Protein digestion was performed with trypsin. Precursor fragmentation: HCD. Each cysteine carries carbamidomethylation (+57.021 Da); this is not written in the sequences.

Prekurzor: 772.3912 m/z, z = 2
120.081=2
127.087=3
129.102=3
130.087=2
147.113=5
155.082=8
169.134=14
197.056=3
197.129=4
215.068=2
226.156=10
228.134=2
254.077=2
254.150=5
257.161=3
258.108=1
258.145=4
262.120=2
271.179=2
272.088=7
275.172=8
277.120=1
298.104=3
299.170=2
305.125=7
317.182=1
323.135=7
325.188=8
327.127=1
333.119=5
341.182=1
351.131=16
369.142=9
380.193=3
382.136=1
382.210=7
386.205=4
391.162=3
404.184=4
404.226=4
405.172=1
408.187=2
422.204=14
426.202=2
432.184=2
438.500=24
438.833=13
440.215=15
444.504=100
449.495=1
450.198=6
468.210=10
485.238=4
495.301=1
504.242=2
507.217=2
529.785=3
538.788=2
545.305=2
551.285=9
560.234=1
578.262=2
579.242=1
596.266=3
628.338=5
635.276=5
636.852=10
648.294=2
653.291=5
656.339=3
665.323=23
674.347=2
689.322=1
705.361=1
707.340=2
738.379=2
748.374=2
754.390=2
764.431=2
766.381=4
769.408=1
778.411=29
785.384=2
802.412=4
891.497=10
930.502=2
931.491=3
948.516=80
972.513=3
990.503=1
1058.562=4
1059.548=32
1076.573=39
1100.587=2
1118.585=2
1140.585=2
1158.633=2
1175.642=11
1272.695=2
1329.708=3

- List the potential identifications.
  (+42.01)-GDGPVQGIINFEQK (0.99)

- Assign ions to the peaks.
  120.081: F immonium
127.087: int(GP-CO)
129.102: y1-H2O
130.087: y1-NH3
147.113: y1
155.082: int(GP)
169.134: int(PV-CO)
197.056: b2-H2O
197.129: int(PV)
215.068: b2
228.134: int(VQ)
254.077: b3-H2O
254.150: int(GPV)
257.161: y2-H2O
258.108: int(EQ)
258.145: y2-NH3
262.120: int(NF)
272.088: b3
275.172: y2
277.120: int(FE)
299.170: int(QGI)
325.188: int(PVQ)
351.131: b4-H2O
369.142: b4
382.210: int(GPVQ)
386.205: y3-H2O
391.162: int(NFE)
440.215: a5
450.198: b5-H2O
468.210: b5
529.785: y9-H2O²⁺
538.788: y9²⁺
551.285: y4
578.262: b6-H2O
579.242: b6-NH3
596.266: b6
628.338: y11-NH3²⁺
635.276: b7-H2O
636.852: y11²⁺
648.294: y5-NH3
653.291: b7
665.323: y5
738.379: a8
766.381: b8
778.411: y6
891.497: y7
930.502: y8-H2O
931.491: y8-NH3
948.516: y8
1058.562: y9-H2O
1059.548: y9-NH3
1076.573: y9
1175.642: y10
1272.695: y11
1329.708: y12

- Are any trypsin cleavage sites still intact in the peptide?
  Count: 0.

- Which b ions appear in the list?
  b2, b3, b4, b5, b6, b7 and b8.

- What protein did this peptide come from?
  Superoxide dismutase [Cu-Zn] (SOD1, P00441), residues 11 to 24.

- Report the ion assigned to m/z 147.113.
  Peak m/z 147.113 -> y1: the last residue (K), charge 1+.